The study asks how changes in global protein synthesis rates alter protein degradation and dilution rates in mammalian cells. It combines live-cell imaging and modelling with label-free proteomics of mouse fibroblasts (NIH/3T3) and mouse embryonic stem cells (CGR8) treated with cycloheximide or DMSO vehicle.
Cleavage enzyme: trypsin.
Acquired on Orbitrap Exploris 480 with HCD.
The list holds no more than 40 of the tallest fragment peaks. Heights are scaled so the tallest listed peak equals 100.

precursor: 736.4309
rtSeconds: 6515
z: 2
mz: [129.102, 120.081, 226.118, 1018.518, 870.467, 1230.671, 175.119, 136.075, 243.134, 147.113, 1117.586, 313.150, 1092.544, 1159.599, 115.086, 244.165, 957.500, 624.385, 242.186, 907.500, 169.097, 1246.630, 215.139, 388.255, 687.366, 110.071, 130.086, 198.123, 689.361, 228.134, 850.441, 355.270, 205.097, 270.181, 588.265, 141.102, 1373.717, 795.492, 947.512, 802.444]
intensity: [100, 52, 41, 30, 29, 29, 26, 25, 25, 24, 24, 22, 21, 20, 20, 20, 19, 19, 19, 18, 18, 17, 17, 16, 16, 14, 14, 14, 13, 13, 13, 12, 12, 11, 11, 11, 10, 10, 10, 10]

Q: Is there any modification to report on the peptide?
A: Modifications to report: none.

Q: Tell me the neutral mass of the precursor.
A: Applying (m/z − 1.00728) × 2 yields 1470.847 Da.

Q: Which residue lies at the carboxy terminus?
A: Lysine, written K.

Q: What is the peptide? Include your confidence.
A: LKLVSELWDAGIK (99%)

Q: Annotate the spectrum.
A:
ion	m/z
y(1)	147.11
y(4)	388.26
y(6)	689.36
y(7)	802.44
y(9)	1018.52
y(10)	1117.59
y(11)	1230.67
b(2)	242.19
b(3)	355.27
y(1)-H2O	129.10
y(1)-NH3	130.09